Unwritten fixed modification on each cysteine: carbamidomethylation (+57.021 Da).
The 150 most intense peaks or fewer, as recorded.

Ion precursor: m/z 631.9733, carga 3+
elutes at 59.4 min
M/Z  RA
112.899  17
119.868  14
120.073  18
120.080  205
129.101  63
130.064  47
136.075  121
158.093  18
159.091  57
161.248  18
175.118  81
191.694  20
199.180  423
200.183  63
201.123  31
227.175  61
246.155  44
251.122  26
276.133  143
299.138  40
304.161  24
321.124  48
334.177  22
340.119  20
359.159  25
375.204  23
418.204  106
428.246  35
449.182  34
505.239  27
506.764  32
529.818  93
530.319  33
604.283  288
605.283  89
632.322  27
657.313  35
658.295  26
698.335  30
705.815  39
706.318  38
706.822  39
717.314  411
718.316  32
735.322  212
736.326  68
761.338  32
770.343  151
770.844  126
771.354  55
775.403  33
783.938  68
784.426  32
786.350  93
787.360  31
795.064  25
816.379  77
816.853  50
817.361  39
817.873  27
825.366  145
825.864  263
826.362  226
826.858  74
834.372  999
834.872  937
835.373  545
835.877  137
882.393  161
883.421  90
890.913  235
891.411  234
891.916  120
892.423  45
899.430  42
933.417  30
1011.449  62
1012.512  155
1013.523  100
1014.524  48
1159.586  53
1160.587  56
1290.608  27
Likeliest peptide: LIQERGWEFMWNER - 99%
Chemical formula: C86H124N24O23S
Explained intensity: 80%
Residues whose order the peaks leave open: R5-E8
Marked peaks:
* 175.118 = y1
* 304.161 = y2
* 418.204 = y3
* 604.283 = y4
* 735.322 = y5
* 882.393 = y6
* 705.815 = y10^2+
* 770.343 = y11^2+
* 834.372 = y12^2+
* 890.913 = y13^2+
* 227.175 = b2
* 1012.512 = b8
* 506.764 = b8^2+
* 1159.586 = b9
* 158.093 = y1-17
* 717.314 = y5-18
* 359.159 = y5-18^2+
* 761.338 = y11-18^2+
* 825.366 = y12-18^2+
* 825.864 = y12-17^2+
* 199.180 = a2
* 120.080 = F immonium
* 159.091 = W immonium
* 200.183 = a2 isotope
* 605.283 = y4 isotope
* 706.318 = y10^2+ isotope
* 706.822 = y10^2+ 2nd isotope
* 718.316 = y5-18 isotope
* 736.326 = y5 isotope
* 770.844 = y11^2+ isotope
* 826.362 = y12-17^2+ isotope
* 826.858 = y12-17^2+ 2nd isotope
* 834.872 = y12^2+ isotope
* 835.373 = y12^2+ 2nd isotope
* 835.877 = y12^2+ 3rd isotope
* 891.411 = y13^2+ isotope
* 891.916 = y13^2+ 2nd isotope
* 892.423 = y13^2+ 3rd isotope
* 1013.523 = b8 isotope
* 1014.524 = b8 2nd isotope
* 1160.587 = b9 isotope

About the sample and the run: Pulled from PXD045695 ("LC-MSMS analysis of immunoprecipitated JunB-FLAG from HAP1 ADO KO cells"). Material from Homo sapiens was analysed. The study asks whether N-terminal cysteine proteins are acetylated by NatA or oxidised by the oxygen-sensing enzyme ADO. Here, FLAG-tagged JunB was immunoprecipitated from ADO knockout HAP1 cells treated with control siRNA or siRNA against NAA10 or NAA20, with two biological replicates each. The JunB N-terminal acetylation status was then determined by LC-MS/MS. Recorded for this sample: strain: HAP1; material: cells; genotype: ADO knockout, transfected with JUNB-FLAG plasmid; health: chronic myelogenous leukemia derived cell line; treatment: non-targeting control siRNA; dose: 25 nM siRNA; medium: IMDM; extract: JUNB-FLAG immunoprecipitation (Flag-Trap), Arg-C digest. Acquisition details: instrument Orbitrap Eclipse, fragmentation HCD.